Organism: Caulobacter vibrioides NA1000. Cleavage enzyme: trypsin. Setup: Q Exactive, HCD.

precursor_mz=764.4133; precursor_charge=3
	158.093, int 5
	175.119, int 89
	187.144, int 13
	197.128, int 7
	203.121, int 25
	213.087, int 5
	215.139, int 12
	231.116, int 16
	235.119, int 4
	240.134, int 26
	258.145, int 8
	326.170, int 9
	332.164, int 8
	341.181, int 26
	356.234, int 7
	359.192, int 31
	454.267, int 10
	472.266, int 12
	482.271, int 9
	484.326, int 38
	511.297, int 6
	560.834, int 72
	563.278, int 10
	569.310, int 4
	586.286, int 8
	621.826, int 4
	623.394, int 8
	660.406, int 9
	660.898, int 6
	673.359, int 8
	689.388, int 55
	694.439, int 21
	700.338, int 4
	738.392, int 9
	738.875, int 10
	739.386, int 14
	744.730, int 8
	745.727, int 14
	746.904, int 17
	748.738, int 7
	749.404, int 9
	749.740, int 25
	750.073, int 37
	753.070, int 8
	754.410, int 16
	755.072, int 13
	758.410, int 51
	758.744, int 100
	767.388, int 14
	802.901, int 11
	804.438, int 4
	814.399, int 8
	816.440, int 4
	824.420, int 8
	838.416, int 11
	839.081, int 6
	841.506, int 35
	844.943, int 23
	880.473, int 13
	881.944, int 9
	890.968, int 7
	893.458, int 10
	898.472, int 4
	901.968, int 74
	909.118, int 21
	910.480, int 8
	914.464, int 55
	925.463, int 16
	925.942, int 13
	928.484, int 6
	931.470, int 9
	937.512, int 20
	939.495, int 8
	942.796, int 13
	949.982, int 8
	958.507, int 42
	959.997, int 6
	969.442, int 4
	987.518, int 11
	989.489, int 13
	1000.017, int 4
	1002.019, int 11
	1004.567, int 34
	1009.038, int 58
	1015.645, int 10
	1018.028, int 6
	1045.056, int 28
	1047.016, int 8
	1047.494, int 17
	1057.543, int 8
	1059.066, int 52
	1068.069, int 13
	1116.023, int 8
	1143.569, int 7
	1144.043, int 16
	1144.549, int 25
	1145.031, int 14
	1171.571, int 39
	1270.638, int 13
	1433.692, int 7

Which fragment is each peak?
175.12 y1
484.33 y4
356.23 y6++
511.30 y8++
560.83 y9++
689.39 y11++
746.90 y12++
910.48 y15++
258.15 b3
359.19 b4
914.46 b9
1171.57 b11
586.29 b11++
1270.64 b12
1433.69 b13
1059.07 b19++
158.09 y1-NH3
623.39 y5-NH3
694.44 y6-NH3
841.51 y7-NH3
1004.57 y8-NH3
738.39 y12-NH3++
816.44 y13-NH3++
844.94 y14-NH3++
901.97 y15-NH3++
958.51 y16-NH3++
1009.04 y17-NH3++
240.13 b3-H2O
341.18 b4-H2O
454.27 b5-H2O
1143.57 a11
758.41 precursor-H2O+++
758.74 precursor-NH3+++
187.14 int(IT-CO)
197.13 int(PV)
215.14 int(IT)
472.27 int(FARP)

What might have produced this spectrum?
#1 GSITINGRDQEVYFARPVLR	0.99

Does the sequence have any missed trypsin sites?
Missed sites: 1, after R8.

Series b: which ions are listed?
b3, b4, b9, b11, b12, b13 and b19.

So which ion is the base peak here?
m/z 758.744 represents precursor-NH3+++, namely the whole peptide after loss of ammonia.

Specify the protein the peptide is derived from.
Small ribosomal subunit protein uS9 (rpsI, B8H554), residues 53 to 72.